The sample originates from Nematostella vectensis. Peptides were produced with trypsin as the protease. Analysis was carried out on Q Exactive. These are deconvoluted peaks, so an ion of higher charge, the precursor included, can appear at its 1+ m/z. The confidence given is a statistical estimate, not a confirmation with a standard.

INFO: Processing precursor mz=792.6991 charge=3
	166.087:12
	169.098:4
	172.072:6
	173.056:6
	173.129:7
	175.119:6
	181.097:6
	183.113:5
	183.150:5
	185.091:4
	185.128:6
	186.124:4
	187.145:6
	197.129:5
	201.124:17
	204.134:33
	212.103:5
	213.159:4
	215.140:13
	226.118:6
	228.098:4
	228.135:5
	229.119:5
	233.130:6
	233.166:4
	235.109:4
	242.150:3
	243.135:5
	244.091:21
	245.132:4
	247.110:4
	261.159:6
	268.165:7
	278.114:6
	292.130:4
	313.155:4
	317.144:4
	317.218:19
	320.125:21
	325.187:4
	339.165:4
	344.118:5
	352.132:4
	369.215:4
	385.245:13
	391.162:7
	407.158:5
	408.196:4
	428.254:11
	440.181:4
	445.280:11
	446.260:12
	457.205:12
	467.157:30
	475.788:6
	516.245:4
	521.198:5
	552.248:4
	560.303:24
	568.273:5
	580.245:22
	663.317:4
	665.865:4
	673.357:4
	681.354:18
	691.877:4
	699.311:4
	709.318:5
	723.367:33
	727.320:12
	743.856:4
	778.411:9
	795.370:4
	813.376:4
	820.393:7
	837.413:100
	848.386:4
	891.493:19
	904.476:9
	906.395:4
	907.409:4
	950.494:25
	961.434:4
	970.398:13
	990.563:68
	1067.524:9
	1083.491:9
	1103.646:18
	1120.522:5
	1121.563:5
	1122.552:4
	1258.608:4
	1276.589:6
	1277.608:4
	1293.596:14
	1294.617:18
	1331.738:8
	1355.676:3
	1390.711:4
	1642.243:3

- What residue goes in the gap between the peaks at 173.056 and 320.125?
  The step is 147.069; phenylalanine (F) has residue mass 147.068 and matches it.

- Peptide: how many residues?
  Its length is 21 residues.

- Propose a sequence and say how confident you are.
  1. DGFM[Oxidation]LFDQIGDGNINYDQIGK	near certain

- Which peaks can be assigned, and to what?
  {"204.134": "y(2)", "317.218": "y(3)", "445.280": "y(4)", "560.303": "y(5)", "723.367": "y(6)", "837.413": "y(7)", "950.494": "y(8)", "1121.563": "y(10)", "1293.596": "y(12)", "173.056": "b(2)", "320.125": "b(3)", "467.157": "b(4)", "580.245": "b(5)", "727.320": "b(6)", "970.398": "b(8)", "1083.491": "b(9)", "186.124": "y(2)-H2O", "428.254": "y(4)-NH3", "820.393": "y(7)-NH3", "1276.589": "y(12)-NH3", "516.245": "b(5)-CH4SO", "663.317": "b(6)-CH4SO", "906.395": "b(8)-CH4SO", "292.130": "a(3)", "552.248": "a(5)", "172.072": "int. GN", "228.135": "int. NI", "233.166": "int. LF-CO", "242.150": "int. QI", "244.091": "int. DQ", "261.159": "int. LF", "278.114": "int. NY", "344.118": "int. GDGN", "352.132": "int. GFM[Oxidation]", "391.162": "int. FDQ", "407.158": "int. YDQ", "408.196": "int. FM[Oxidation]L", "521.198": "int. NYDQ"}